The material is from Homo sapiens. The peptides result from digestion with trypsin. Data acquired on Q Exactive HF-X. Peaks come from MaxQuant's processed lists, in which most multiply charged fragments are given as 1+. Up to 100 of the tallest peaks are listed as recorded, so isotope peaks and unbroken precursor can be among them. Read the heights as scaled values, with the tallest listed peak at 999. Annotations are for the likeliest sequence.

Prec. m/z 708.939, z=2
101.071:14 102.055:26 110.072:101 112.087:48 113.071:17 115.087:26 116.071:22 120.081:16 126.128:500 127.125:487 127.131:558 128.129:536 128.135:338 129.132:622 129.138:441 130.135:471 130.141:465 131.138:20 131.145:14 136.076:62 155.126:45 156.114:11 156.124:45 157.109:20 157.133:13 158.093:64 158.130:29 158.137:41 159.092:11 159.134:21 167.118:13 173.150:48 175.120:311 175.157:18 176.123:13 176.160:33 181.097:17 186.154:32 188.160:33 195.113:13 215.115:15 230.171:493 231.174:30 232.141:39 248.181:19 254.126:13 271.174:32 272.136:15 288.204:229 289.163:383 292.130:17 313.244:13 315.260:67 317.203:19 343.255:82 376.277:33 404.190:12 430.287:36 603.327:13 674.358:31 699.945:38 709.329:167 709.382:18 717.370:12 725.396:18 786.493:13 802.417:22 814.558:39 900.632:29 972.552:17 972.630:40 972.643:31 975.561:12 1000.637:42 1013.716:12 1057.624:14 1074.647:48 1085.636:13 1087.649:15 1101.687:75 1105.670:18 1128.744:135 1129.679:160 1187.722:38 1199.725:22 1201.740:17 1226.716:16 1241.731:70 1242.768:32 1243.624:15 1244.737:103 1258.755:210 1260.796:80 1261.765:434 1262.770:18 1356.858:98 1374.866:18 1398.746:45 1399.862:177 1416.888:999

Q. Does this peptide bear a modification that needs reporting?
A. Yes. Modification list: a TMT 6/10/11-plex tag on the N-terminus and a TMT 6/10/11-plex tag on K2.

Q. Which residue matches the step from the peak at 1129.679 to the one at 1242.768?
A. They sit 113.089 apart, and that matches leucine or isoleucine (L/I) (residue mass 113.084).

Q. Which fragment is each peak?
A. 175.12 [y1 +R]; 288.20 [y2 +I]; 603.33 [y4 +WE]; 717.37 [y5 +N]; 343.26 [b1 +[+229.1629]-L]; 814.56 [b3 +K[+229.1629]N]; 1000.64 [b4 +W]; 1129.68 [b5 +E]; 1242.77 [b6 +I]; 157.11 [y1-H2O]; 158.09 [y1-NH3]; 271.17 [y2-NH3]; 315.26 [a1]; 972.64 [a4]; 1101.69 [a5]; 102.06 [E immonium]; 112.09 [R-NH3 immonium]; 159.09 [W immonium]; 230.17 [intact tag]; 126.13 [tag reporter]; 127.13 [tag reporter]; 127.13 [tag reporter]; 128.13 [tag reporter]; 128.14 [tag reporter]; 129.13 [tag reporter]; 129.14 [tag reporter]; 130.14 [tag reporter]; 130.14 [tag reporter]; 131.14 [tag reporter]; 131.15 [tag reporter]; 176.12 [y1 M+1]; 231.17 [intact tag M+1]

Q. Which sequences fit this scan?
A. [+229.1629]-LK[+229.1629]NWEIR
How sure: 99%

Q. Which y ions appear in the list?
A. y1, y2, y4 and y5.

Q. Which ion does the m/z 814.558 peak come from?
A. It is b3 at m/z 814.558: the first 3 residues (LKN), charge 1+.

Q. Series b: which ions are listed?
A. b1, b3, b4, b5 and b6.